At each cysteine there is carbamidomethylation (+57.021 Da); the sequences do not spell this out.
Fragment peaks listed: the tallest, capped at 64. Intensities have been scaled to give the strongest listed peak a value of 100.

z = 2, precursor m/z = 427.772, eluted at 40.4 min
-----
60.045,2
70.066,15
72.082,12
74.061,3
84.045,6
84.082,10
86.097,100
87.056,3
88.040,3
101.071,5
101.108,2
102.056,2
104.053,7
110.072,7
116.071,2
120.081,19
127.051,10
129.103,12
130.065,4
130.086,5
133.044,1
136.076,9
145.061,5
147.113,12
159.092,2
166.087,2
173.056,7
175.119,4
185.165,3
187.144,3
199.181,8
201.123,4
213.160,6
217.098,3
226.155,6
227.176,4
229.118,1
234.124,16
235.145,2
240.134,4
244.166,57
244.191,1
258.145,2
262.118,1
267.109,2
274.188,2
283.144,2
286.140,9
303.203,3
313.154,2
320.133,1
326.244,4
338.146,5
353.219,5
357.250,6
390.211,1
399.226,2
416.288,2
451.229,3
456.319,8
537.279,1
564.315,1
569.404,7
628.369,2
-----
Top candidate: GDLIVIPK (0.99)
Mods: none
Molecular formula: C40H71N9O11
Monoisotopic mass: 853.5273 Da
Matched intensity: 67%
Bonds covered: 6 of 7
Residues the ladder does not order: G1-D2
Fragment assignments:
86.097 → immonium L/I
244.166 → y2
70.066 → immonium P
129.103 → y1-H2O
147.113 → y1
72.082 → immonium V
84.082 → immonium K-NH3
286.140 → b3
199.181 → int LI-CO
456.319 → y4
173.056 → b2
569.404 → y5
213.160 → int IV
357.250 → y3
226.155 → y2-H2O
130.086 → y1-NH3
145.061 → a2
326.244 → int LIV
227.176 → int LI
201.123 → int DL-CO
185.165 → int IV-CO
88.040 → immonium D
258.145 → a3
101.108 → immonium K
399.226 → b4
229.118 → int DL

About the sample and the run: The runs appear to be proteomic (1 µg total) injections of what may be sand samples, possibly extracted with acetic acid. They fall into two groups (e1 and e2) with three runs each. The sample was digested using trypsin. Precursors were fragmented using HCD.